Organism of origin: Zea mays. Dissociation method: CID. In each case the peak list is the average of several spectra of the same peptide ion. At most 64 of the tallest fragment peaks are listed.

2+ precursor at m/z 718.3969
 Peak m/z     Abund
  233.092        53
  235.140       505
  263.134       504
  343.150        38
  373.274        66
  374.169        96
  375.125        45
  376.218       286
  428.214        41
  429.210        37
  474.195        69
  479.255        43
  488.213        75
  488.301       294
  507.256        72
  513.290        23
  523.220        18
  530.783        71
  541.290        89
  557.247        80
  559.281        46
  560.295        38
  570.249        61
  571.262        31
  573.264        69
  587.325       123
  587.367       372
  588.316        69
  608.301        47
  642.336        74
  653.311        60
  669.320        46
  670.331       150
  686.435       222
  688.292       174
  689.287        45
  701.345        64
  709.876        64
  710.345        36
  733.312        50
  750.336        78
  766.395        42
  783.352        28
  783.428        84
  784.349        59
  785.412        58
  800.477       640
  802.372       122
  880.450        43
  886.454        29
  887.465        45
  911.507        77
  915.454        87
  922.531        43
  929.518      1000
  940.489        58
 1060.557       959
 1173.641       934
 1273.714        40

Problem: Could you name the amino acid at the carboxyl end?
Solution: It is lysine (K).

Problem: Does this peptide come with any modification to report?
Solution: The answer is no.

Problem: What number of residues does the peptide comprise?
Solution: Its length is 12 residues.

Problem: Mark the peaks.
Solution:
| m/z | ion |
|---|---|
| 373.274 | y3+ |
| 488.301 | y4+ |
| 587.367 | y5+ |
| 686.435 | y6+ |
| 800.477 | y7+ |
| 929.518 | y8+ |
| 1060.557 | y9+ |
| 530.783 | y9++ |
| 1173.641 | y10+ |
| 587.325 | y10++ |
| 263.134 | b2+ |
| 376.218 | b3+ |
| 507.256 | b4+ |
| 750.336 | b6+ |
| 911.507 | y8-H2O+ |
| 733.312 | b6-NH3+ |
| 235.140 | a2+ |
| 479.255 | a4+ |
| 709.876 | precursor-NH3++ |
| 374.169 | int. LME |
| 375.125 | int. MEN |
| 428.214 | int. NVVD |
| 474.195 | int. MENV |
| 488.213 | int. LMEN |

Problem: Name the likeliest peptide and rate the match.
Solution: YVLMENVVDILK [0.99]

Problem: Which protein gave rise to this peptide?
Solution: DNA (cytosine-5)-methyltransferase 1 (MET2A, Q9AXT8), residues 555 to 566 (not unique: other genes encoding it, 2).

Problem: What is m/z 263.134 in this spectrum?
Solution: The signal at m/z 263.134 corresponds to b2+, namely the first 2 residues (YV), charge 1+.